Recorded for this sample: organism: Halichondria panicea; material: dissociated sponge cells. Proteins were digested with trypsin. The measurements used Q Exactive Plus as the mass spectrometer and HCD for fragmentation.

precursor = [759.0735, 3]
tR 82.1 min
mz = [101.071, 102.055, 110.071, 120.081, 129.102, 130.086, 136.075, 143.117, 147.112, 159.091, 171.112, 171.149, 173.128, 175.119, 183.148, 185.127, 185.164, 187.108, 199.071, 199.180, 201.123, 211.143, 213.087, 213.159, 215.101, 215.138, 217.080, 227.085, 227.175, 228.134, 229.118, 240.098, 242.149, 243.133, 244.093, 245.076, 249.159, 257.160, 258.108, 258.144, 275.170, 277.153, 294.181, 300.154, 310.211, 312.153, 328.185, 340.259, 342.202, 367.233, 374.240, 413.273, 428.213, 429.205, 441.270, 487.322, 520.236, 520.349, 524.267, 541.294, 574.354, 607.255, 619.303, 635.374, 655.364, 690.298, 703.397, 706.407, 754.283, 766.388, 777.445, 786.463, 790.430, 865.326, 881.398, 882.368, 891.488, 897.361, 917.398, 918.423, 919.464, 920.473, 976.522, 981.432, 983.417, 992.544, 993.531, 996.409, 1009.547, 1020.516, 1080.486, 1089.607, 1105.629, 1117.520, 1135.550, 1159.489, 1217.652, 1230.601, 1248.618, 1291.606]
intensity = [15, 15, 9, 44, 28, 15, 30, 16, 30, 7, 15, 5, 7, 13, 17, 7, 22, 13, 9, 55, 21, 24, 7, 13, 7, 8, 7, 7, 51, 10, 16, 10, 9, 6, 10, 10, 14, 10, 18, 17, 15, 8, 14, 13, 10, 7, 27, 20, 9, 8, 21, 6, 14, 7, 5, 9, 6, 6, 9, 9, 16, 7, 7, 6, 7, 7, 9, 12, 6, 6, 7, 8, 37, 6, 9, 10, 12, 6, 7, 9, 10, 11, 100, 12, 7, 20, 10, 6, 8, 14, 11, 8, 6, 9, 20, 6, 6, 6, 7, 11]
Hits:
#1 ILLLDEATSALDTESEKTVQV (confidence 0.90)
Theoretical neutral mass: 2274.1842 Da
Precursor mass error: +6.3 ppm
Share of listed intensity explained: 27%
Bonds covered: 9 of 20
Residues the ladder does not order: L4-A10, K17-V21
Fragment matches:
* 574.354 = y5
* 703.397 = y6
* 790.430 = y7
* 919.464 = y8
* 1020.516 = y9
* 1135.550 = y10
* 1248.618 = y11
* 227.175 = b2
* 340.259 = b3
* 228.134 = y2-H2O
* 229.118 = y2-NH3
* 328.185 = y3-NH3
* 1009.547 = b10-H2O
* 199.180 = a2
* 300.154 = int ALD
* 342.202 = int LLD
* 101.071 = imm. Q
* 102.055 = imm. E
* 920.473 = y8 13C